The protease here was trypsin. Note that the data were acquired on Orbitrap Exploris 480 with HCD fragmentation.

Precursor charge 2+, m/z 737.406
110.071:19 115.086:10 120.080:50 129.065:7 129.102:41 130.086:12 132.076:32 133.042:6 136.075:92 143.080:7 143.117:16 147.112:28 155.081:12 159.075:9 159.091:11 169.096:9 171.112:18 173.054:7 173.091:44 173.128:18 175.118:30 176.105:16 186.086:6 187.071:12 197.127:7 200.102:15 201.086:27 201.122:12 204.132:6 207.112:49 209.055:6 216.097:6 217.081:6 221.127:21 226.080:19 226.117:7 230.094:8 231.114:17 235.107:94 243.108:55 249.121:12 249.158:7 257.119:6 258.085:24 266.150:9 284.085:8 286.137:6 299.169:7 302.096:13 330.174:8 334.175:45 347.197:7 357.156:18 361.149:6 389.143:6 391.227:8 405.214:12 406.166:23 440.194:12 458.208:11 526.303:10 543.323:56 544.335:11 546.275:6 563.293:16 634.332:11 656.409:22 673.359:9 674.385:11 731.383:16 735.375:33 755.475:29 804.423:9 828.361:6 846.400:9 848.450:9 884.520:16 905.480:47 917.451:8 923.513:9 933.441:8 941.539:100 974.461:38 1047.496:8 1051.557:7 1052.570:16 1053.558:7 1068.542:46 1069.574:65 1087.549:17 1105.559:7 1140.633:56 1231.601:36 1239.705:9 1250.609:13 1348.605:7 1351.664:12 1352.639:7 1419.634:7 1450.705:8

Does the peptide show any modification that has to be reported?
No modification to report.

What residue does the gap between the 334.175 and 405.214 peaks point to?
The interval measures 71.039 and matches alanine (A), residue mass 71.037.

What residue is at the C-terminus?
That is arginine (R).

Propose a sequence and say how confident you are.
* AYVAQGEVLPVATR (almost certain)

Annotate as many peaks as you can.
136.075: immonium Y, 175.118: y1, 207.112: a2, 235.107: b2, 286.137: internal GEV, 299.169: internal VAQ, 330.174: y3-NH3, 334.175: b3, 405.214: b4, 543.323: y5, 656.409: y6, 755.475: y7, 884.520: y8, 941.539: y9, 1052.570: y10-NH3, 1140.633: y11, 1239.705: y12

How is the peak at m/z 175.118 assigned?
You are looking at y1 at m/z 175.118, which corresponds to the last residue (R), charge 1+.

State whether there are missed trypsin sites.
Missed cleavages: none.

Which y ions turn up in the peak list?
y1, y5, y6, y7, y8, y9, y11 and y12.